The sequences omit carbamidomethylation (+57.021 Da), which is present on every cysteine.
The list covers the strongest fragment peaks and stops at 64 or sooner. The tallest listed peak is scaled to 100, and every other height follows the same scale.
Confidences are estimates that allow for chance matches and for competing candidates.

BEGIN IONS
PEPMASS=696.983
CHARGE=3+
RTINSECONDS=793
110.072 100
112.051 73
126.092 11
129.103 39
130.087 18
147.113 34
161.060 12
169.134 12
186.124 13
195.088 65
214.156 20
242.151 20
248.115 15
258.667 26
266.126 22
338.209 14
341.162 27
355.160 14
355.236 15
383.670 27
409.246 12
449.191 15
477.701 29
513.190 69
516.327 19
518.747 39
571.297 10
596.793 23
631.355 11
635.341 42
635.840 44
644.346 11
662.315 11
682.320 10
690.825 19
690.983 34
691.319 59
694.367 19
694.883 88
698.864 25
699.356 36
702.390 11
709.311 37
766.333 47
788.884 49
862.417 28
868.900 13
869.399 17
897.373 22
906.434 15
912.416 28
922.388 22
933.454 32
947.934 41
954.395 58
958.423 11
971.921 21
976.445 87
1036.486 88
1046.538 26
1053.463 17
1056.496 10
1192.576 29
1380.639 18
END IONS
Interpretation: HGASCPVGMGVSCSADRNVK
ID confidence: high, 99%
Modified residues: only the fixed ones
Formula: C82H137N29O29S3
Theoretical neutral mass: 2087.9299 Da
Share of listed intensity explained: 67%
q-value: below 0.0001
Precursor neutral mass: 2087.927 Da
Residues whose order the peaks leave open: P6-V7, S12-S14, R17-N18
Peak assignments: 110.072 = H immonium | 1036.486 = y(9) | 976.445 = y(19)^2 | 513.190 = b(5) | 195.088 = b(2) | 691.319 = precursor-H2O^3 M+1 | 954.395 = b(10) | 788.884 = y(15)^2 | 766.333 = b(8) | 947.934 = y(18)^2 | 129.103 = y(1)-H2O | 518.747 = y(9)^2 | 709.311 = b(7) | 147.113 = y(1) | 690.983 = precursor-H2O^3 | 1192.576 = y(11) | 477.701 = b(10)^2 | 912.416 = y(17)^2 | 383.670 = b(8)^2 | 258.667 = y(4)^2 | 596.793 = y(11)^2 | 266.126 = b(3) | 922.388 = b(18)^2 | 897.373 = b(9) | 971.921 = b(19)^2 | 690.825 = y(13)^2 | 516.327 = y(4) | 130.087 = y(1)-NH3 | 1380.639 = y(13) | 1053.463 = b(11) | 869.399 = y(16)^2 M+1 | 449.191 = b(9)^2 | 248.115 = b(3)-H2O | 355.160 = b(7)^2 | 868.900 = y(16)^2 | 702.390 = y(6) | 631.355 = y(5) | 662.315 = y(12)^2

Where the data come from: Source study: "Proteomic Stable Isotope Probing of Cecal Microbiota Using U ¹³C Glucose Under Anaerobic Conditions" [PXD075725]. Sample details: organism: mouse cecal microbiota; treatment: 100% U-13C glucose labelling; medium: deoxygenated M9 medium with 0.3 g/L sodium thioglycolate; setting: anaerobic incubation. Digestion protease: trypsin. Mass spectrometer Orbitrap Fusion Lumos, fragmentation HCD.